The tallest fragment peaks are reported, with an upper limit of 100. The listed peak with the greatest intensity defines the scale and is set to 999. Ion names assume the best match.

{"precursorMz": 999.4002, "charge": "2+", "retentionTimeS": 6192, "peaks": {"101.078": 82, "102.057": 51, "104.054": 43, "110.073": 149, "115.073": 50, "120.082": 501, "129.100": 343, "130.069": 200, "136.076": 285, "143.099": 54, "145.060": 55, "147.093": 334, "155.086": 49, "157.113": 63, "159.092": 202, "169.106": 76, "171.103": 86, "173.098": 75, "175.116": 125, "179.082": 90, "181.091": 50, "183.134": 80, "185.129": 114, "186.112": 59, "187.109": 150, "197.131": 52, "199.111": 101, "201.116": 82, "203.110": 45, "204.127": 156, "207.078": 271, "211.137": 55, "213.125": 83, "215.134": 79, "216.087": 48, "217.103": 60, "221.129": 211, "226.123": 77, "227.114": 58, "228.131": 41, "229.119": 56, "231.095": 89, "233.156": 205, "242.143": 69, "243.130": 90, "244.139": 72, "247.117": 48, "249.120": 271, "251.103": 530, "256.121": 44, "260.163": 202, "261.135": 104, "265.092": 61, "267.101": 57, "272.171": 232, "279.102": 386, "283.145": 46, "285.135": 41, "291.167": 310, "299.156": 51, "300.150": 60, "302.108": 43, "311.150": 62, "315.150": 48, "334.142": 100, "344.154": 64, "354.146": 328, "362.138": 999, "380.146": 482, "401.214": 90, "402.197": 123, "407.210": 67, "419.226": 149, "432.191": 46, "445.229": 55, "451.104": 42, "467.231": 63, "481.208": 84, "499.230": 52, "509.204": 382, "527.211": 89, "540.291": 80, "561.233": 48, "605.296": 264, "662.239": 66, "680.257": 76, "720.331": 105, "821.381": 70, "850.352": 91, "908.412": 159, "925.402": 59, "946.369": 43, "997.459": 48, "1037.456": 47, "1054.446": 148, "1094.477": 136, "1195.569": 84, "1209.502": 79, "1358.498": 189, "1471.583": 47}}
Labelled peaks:
291.167 → y3
419.226 → y4
720.331 → y6
821.381 → y7
908.412 → y8
1037.456 → y9
1094.477 → y10
1209.502 → y11
1358.498 → y12
1471.583 → y13
279.102 → b2
380.146 → b3
527.211 → b4
187.109 → y2-NH3
401.214 → y4-H2O
402.197 → y4-NH3
362.138 → b3-H2O
509.204 → b4-H2O
251.103 → a2
145.060 → int SG
120.082 → Imm-F
136.076 → Imm-Y
159.092 → Imm-W
Candidates:
- DYTFIC[Methylthio]DGESTDWQSGK [confident, 99%]
Modified residues: methylthio (MMTS) blocking on C6 | Molecular formula: C85H120N20O32S2 | Error: +2.0 ppm | Bond coverage: 12 of 16 | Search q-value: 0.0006 | Measured neutral mass: 1996.786 Da

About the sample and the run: The sample analysed here came from Solanum tuberosum. Recorded for this sample: material: tuber tissue. The digest was prepared with trypsin. The peptides were measured on Q Exactive.